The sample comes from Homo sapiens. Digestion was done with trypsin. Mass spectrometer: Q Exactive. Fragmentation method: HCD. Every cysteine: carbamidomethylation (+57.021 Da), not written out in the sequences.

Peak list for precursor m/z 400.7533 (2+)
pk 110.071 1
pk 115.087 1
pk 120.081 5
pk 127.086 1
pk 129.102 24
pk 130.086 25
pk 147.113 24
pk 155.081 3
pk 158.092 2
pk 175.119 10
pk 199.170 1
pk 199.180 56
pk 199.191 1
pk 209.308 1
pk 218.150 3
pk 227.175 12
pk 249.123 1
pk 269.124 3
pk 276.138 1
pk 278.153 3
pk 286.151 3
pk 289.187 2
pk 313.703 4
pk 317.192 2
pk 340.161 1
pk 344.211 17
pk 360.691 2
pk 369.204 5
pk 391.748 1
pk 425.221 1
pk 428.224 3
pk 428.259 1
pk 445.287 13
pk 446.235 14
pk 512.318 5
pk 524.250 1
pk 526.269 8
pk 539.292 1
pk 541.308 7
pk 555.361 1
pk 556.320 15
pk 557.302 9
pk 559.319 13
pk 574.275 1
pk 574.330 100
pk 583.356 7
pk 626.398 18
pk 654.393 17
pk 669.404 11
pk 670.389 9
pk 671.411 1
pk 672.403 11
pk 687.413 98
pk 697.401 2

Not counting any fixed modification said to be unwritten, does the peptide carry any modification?
No, none.

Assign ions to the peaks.
147.113: y1, 218.150: y2, 289.187: y3, 445.287: y4, 574.330: y5, 687.413: y6, 344.211: y6++, 227.175: b2, 512.318: b4, 583.356: b5, 654.393: b6, 129.102: y1-H2O, 130.086: y1-NH3, 428.259: y4-NH3, 556.320: y5-H2O, 557.302: y5-NH3, 669.404: y6-H2O, 670.389: y6-NH3, 199.180: a2, 555.361: a5, 626.398: a6, 391.748: precursor-H2O++, 286.151: internal ER, 428.224: internal ERAA

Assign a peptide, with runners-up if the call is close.
1. LLERAAK | very strong, 99%

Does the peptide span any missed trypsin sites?
The sequence shows 1: after R4.

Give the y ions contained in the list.
y1, y2, y3, y4, y5 and y6.

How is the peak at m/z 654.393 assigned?
Identity of m/z 654.393: b6 - the first 6 residues (LLERAA), charge 1+.

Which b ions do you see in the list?
b2, b4, b5 and b6.